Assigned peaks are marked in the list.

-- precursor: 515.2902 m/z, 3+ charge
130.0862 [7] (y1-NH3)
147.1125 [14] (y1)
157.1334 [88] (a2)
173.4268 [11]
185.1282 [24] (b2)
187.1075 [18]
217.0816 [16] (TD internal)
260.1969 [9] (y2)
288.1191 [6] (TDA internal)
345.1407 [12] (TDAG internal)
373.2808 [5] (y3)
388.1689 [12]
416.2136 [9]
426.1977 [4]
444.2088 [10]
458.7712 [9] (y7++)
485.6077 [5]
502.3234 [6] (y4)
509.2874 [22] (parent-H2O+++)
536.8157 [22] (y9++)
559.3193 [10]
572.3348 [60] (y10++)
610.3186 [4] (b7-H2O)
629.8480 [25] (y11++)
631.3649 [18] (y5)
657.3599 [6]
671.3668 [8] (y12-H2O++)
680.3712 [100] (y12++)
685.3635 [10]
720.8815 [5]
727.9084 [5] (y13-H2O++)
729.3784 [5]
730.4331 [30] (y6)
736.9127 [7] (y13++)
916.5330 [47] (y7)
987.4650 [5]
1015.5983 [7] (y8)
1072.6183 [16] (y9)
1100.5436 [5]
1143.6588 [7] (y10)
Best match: ALTDAGVK[Carboxymethyl]VEELLK
Confidence: moderate, 75%

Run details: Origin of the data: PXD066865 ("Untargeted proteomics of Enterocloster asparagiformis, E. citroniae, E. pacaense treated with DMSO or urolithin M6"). Experimental condition: material: cell lysate; treatment: vehicle (DMSO); time: 4 h. Proteins were cut into peptides with trypsin. The peptides were measured on Orbitrap Fusion.